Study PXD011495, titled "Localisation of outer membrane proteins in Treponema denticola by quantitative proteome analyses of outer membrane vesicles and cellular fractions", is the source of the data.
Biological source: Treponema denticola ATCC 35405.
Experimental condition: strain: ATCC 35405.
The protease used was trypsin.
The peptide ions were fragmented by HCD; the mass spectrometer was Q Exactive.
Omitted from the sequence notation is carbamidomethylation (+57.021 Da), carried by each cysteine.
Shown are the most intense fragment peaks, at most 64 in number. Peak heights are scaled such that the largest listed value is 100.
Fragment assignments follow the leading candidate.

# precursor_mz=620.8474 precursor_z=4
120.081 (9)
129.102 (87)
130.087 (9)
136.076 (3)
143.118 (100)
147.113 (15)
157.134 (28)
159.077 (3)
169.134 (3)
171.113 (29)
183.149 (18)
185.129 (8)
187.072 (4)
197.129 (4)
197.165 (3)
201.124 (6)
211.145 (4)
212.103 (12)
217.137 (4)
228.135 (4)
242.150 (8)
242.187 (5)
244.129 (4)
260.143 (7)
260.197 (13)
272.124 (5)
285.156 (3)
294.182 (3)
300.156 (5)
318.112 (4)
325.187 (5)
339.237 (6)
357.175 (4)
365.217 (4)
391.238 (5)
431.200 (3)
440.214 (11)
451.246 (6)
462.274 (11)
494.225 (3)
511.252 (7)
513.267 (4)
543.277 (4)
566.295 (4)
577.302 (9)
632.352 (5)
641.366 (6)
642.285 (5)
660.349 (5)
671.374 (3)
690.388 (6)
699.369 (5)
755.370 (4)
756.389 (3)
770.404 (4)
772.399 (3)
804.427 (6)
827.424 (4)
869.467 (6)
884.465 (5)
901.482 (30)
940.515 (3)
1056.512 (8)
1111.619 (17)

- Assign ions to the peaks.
  147.113 y1 +K | 260.197 y2 +L | 391.238 y3 +M | 462.274 y4 +A | 577.302 y5 +D | 690.388 y6 +L | 804.427 y7 +N | 901.482 y8 +P | 451.246 y8²⁺ | 1111.619 y10 +PI | 171.113 b2 +GL | 242.150 b3 +A | 357.175 b4 +D | 770.404 b8 | 869.467 b9 +V | 129.102 y1-H2O | 130.087 y1-NH3 | 242.187 y2-H2O | 884.465 y8-NH3 | 143.118 a2 | 157.134 int LA-CO | 159.077 int AD-CO | 183.149 int PI-CO | 185.129 int LA | 187.072 int AD | 211.145 int PI | 212.103 int PN | 228.135 int VQ | 244.129 int KD | 260.143 int MK | 272.124 int DGV | 285.156 int GVQ | 300.156 int LAD | 318.112 int DAM | 325.187 int IPN | 339.237 int KPI | 431.200 int LDAM | 440.214 int PNLD | 511.252 int PNLDA

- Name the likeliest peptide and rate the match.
  GLADLKDGVQLMKPIPNLDAMLK - confident

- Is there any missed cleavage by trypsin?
  Yes, 1: after K6.